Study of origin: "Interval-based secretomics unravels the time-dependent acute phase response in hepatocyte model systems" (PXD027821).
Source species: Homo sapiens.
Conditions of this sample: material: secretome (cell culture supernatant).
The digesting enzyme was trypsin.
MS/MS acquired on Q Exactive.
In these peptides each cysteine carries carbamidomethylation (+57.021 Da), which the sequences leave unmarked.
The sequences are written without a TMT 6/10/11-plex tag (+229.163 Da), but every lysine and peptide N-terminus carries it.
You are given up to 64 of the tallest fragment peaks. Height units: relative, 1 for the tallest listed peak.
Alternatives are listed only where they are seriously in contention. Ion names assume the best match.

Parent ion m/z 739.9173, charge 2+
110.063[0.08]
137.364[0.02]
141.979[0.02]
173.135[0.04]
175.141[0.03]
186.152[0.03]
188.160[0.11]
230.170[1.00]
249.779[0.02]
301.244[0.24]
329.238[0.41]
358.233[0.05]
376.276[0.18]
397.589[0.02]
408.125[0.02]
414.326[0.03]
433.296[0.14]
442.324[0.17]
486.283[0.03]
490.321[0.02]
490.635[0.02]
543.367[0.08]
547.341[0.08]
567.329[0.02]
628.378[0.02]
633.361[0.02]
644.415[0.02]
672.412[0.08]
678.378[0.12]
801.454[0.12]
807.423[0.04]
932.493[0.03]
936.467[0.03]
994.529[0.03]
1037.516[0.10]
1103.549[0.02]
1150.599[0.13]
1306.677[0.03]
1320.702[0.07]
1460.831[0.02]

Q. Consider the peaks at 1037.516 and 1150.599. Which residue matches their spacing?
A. The interval measures 113.083 and matches leucine or isoleucine (L/I), residue mass 113.084.

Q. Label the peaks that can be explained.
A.
230.170,cleaved tag
329.238,b1
301.244,a1
376.276,y1
442.324,b2
433.296,y2
1150.599,y8
801.454,b5
678.378,y4
1037.516,y7
672.412,b4
547.341,y3
543.367,b3
807.423,y5
932.493,b6
414.326,a2
936.467,y6
1103.549,b8
644.415,a4

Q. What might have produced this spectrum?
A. VITEEMNGK (very high, 99%)

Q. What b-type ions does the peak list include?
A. b1, b2, b3, b4, b5, b6 and b8.